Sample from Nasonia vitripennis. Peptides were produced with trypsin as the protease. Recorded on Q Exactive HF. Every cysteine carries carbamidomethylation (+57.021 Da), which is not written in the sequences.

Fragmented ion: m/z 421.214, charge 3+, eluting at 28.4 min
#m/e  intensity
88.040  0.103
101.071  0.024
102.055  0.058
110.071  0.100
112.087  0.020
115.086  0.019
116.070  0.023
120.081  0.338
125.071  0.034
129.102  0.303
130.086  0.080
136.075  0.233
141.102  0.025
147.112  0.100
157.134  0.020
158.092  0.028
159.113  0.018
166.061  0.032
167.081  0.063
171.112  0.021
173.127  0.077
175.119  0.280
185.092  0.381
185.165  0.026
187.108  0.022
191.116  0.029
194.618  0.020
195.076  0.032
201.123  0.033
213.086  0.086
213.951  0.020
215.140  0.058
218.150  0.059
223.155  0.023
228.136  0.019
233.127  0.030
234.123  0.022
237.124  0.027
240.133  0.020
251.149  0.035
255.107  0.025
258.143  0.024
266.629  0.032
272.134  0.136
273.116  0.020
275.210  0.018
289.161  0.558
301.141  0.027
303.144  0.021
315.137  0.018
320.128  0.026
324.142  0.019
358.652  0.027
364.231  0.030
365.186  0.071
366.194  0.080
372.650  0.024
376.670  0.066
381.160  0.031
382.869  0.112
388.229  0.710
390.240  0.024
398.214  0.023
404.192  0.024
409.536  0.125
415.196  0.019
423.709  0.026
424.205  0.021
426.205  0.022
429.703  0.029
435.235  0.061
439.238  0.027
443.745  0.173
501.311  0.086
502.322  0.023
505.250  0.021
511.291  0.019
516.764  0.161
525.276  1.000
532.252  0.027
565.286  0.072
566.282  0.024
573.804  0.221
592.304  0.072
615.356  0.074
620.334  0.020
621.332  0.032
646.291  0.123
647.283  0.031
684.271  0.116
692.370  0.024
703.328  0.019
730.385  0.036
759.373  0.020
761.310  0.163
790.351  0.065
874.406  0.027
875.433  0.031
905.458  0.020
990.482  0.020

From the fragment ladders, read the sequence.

With a charge of 3+, the precursor at m/z 421.214 amounts to 1260.620 Da as a neutral molecule.

We read the y series from the C-terminus, starting from water plus a proton (19.018):
y1 175.119: +156.101 = R
y2 289.161: +114.042 = N
y3 388.229: +99.068 = V
y4 501.311: +113.082 = L/I
y5 615.356: +114.045 = N
y6 730.385: +115.029 = D
From the end of the y ladder to the whole peptide (MH+): 531.24 = a gap, left open

Reading from the N-terminal end, the b series starts at a proton (1.007):
b2 213.086: +212.079 = tentatively D + P, order unknown
b4 532.252: +319.166 = tentatively R + Y, order unknown
b5 647.283: +115.031 = D
b6 761.310: +114.027 = N
b7 874.406: +113.096 = L/I
MH+ - H2O - last b ion: 369.21 = a gap, left open

Reading, N- to C-terminus: [212.079 Da][319.166 Da]DNLVNR (unresolved stretches are given as masses). I and L are not distinguished.

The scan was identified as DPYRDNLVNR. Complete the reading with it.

DP weighs 212.080, for the gap of 212.079.
YR weighs 319.164, for the gap of 319.166.
Calculated mass 1260.621 Da; observed 1260.620 Da.

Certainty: 99%
Peak identities:
| m/z | ion |
|---|---|
| 175.12 | y1 |
| 289.16 | y2 |
| 388.23 | y3 |
| 194.62 | y3 2+ |
| 501.31 | y4 |
| 615.36 | y5 |
| 730.39 | y6 |
| 443.75 | y7 2+ |
| 525.28 | y8 2+ |
| 573.80 | y9 2+ |
| 382.87 | y9 3+ |
| 213.09 | b2 |
| 532.25 | b4 |
| 266.63 | b4 2+ |
| 647.28 | b5 |
| 324.14 | b5 2+ |
| 761.31 | b6 |
| 381.16 | b6 2+ |
| 874.41 | b7 |
| 158.09 | y1-NH3 |
| 272.13 | y2-NH3 |
| 435.24 | y7-NH3 2+ |
| 516.76 | y8-NH3 2+ |
| 565.29 | y9-NH3 2+ |
| 195.08 | b2-H2O |
| 315.14 | b5-H2O 2+ |
| 372.65 | b6-NH3 2+ |
| 88.04 | a1 |
| 185.09 | a2 |
| 228.14 | internal NL |
| 646.29 | internal PYRDN |
| 759.37 | internal PYRDNL |
| 112.09 | immonium R-NH3 |
| 136.08 | immonium Y |